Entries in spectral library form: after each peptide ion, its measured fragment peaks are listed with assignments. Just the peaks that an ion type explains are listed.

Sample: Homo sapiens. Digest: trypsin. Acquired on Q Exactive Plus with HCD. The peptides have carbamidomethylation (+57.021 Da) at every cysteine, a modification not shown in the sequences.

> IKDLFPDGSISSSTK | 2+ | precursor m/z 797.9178
1. 120.080 = 13 immonium F
2. 129.102 = 100 y1-H2O
3. 147.111 = 5 y1
4. 242.184 = 12 b2
5. 340.184 = 11 b3-NH3
6. 357.210 = 27 b3
7. 376.182 = 12 internal DLF
8. 422.220 = 10 y4
9. 442.299 = 4 a4
10. 470.290 = 4 b4
11. 504.279 = 24 internal KDLF
12. 509.254 = 22 y5
13. 589.362 = 9 a5
14. 617.364 = 7 b5
15. 766.393 = 27 y8
16. 960.453 = 5 y10-H2O
17. 978.473 = 99 y10
18. 1125.538 = 29 y11
19. 1238.609 = 5 y12
20. 1353.631 = 14 y13
Reliability: 99%